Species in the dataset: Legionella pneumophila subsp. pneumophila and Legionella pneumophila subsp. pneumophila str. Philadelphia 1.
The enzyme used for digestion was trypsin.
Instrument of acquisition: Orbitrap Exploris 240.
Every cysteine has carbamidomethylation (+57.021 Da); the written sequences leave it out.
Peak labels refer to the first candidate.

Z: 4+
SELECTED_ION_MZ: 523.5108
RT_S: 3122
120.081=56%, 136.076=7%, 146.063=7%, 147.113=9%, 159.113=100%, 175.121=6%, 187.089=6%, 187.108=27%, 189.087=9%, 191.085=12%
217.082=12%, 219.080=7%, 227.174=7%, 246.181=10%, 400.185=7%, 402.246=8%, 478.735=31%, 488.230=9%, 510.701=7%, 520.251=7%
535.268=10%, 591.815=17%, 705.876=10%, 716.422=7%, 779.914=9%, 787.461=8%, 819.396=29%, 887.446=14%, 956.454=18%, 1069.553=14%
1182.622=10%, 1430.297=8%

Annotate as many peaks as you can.
147.113,y1
246.181,y2
819.396,y7
956.454,y8
478.735,y8^2+
1069.553,y9
535.268,y9^2+
1182.622,y10
591.815,y10^2+
705.876,y12^2+
887.446,y15^2+
187.108,b2
159.113,a2
189.087,int SE-28
191.085,int MS-28
217.082,int SE
219.080,int MS
227.174,int II
120.081,immonium F
136.076,immonium Y

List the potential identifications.
SVMSEFDIILHGESYHVK - confident, 99%